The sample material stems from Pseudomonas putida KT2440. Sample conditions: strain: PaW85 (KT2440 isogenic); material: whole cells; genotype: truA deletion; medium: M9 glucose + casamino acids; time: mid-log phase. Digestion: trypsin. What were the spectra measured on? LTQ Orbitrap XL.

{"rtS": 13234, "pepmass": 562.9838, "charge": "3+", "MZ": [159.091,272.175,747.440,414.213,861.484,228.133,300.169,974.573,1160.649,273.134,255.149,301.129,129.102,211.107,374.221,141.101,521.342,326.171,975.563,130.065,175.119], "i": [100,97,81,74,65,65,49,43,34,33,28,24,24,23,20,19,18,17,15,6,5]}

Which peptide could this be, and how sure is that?
INWLWINPEVFKK
ID confidence: confident, 99%

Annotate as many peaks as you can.
129.102 -> y1-H2O, 159.091 -> imm(W), 211.107 -> b2-NH3, 228.133 -> b2, 272.175 -> internal WL-CO, 273.134 -> internal NW-CO, 300.169 -> internal WL, 301.129 -> internal NW, 326.171 -> internal PEV, 374.221 -> y6^2, 414.213 -> b3, 521.342 -> y4, 747.440 -> y6, 861.484 -> y7, 974.573 -> y8, 1160.649 -> y9

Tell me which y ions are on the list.
y4, y6, y7, y8 and y9.